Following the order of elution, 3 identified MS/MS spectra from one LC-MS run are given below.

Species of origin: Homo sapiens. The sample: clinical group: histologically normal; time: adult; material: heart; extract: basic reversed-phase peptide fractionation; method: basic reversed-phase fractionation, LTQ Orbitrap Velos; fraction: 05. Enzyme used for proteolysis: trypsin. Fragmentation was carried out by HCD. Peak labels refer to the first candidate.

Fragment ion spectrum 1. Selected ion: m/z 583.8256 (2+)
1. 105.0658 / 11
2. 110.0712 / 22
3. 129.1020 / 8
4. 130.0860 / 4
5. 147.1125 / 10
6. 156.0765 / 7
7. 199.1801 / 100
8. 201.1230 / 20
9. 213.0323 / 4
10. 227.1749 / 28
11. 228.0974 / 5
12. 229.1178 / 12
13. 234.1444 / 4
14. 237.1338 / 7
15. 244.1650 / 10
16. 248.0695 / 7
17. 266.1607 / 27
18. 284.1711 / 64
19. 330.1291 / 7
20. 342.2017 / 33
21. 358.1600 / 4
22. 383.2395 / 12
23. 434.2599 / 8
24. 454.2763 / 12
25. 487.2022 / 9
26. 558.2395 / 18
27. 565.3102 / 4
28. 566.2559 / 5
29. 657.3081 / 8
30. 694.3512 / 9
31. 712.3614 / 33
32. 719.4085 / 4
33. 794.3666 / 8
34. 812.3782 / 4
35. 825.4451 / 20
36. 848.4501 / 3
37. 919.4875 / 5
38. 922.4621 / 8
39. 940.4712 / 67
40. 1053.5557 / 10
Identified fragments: immonium H at 110.0712 | y1-H2O at 129.1020 | y1-NH3 at 130.0860 | y1 at 147.1125 | a2 at 199.1801 | internal LD-CO at 201.1230 | b2 at 227.1749 | internal LD at 229.1178 | internal VH at 237.1338 | y2-H2O at 266.1607 | y2 at 284.1711 | internal EEA at 330.1291 | b3 at 342.2017 | internal DIE at 358.1600 | y3 at 383.2395 | y4 at 454.2763 | internal DIEE at 487.2022 | y5-H2O at 565.3102 | y6-H2O at 694.3512 | y6 at 712.3614 | y7 at 825.4451 | y8-H2O at 922.4621 | y8 at 940.4712 | y9 at 1053.5557
Proposed sequence: LLDIEEAVHK (prob. 0.99)
Modifications: none
Species: Homo sapiens
Neutral mass: 1165.637 Da

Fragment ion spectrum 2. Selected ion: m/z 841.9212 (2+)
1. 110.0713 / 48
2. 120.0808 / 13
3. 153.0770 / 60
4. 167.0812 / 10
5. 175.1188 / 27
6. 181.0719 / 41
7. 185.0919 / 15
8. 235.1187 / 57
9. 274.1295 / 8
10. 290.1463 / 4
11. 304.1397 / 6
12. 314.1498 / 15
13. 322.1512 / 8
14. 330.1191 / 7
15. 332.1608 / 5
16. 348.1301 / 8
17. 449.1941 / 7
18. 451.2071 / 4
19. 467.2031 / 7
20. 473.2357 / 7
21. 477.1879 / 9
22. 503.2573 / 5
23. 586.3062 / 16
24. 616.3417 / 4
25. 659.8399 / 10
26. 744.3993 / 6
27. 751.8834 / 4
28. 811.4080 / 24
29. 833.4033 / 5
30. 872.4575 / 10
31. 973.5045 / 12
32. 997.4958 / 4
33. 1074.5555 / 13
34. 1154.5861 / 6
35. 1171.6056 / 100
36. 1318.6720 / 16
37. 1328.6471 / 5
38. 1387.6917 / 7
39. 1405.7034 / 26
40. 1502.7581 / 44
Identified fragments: immonium H at 110.0713 | immonium F at 120.0808 | a1 at 153.0770 | internal PS-H2O at 167.0812 | y1 at 175.1188 | b1 at 181.0719 | internal PS at 185.0919 | y2 at 290.1463 | internal PSF-H2O at 314.1498 | internal PSF at 332.1608 | y4 at 503.2573 | y10++ at 586.3062 | y5 at 616.3417 | y11++ at 659.8399 | y6 at 744.3993 | y13++ at 751.8834 | parent-NH3++ at 833.4033 | y7 at 872.4575 | y8 at 973.5045 | y9 at 1074.5555 | y10-NH3 at 1154.5861 | y10 at 1171.6056 | y11 at 1318.6720 | y12-H2O at 1387.6917 | y12 at 1405.7034 | y13 at 1502.7581
Proposed sequence: (carb)-HPSFPTTQQLNVDR (prob. 0.99)
Modifications: carbamylation on the N-terminus
Species: Homo sapiens
Neutral mass: 1681.828 Da

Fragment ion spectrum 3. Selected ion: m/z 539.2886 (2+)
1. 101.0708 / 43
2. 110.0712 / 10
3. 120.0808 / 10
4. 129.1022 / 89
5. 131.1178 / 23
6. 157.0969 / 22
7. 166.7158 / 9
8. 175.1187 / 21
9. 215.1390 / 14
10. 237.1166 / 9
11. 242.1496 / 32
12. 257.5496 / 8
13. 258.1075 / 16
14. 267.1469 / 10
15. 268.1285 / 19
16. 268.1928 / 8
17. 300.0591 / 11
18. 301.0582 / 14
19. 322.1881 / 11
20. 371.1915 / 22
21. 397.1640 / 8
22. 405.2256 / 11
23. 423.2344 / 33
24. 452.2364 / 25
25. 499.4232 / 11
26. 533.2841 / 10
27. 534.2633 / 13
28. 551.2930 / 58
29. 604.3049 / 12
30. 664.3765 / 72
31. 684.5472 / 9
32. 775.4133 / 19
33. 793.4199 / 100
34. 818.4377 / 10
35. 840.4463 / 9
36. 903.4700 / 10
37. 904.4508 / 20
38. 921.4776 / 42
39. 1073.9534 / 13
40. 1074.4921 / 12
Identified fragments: immonium Q at 101.0708 | immonium F at 120.0808 | a1 at 129.1022 | b1 at 157.0969 | y1 at 175.1187 | internal IQ at 242.1496 | internal QE at 258.1075 | b2-H2O at 267.1469 | b2-NH3 at 268.1285 | y2 at 322.1881 | internal QEI at 371.1915 | y3-H2O at 405.2256 | y3 at 423.2344 | y7-H2O++ at 452.2364 | y4-H2O at 533.2841 | y4-NH3 at 534.2633 | y4 at 551.2930 | y5 at 664.3765 | y6-H2O at 775.4133 | y6 at 793.4199 | y7-NH3 at 904.4508 | y7 at 921.4776
Proposed sequence: (carb)-IQEIQTFR (prob. 0.99)
Modifications: carbamylation on the N-terminus
Species: Homo sapiens
Neutral mass: 1076.563 Da